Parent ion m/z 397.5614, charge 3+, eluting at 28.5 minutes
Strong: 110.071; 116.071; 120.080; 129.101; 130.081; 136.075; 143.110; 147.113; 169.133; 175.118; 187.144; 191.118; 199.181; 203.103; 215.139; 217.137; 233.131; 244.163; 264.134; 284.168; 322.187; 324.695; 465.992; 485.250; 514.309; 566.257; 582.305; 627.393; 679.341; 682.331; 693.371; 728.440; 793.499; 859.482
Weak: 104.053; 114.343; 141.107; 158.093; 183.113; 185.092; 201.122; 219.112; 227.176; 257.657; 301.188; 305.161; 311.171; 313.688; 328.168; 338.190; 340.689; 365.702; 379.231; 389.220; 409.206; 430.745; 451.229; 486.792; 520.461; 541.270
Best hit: AFLMTLPNKR [99%]
Modifications: none; Precursor error: -1.5 ppm; Explained intensity: 29%; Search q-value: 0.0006
Explained peaks: 120.080 (immonium F); 514.309 (y4); 728.440 (y6); 175.118 (y1); 191.118 (a2); 859.482 (y7); 627.393 (y5); 219.112 (b2); 257.657 (y4^2+); 104.053 (immonium M); 158.093 (y1-NH3)

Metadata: Cleaved with trypsin.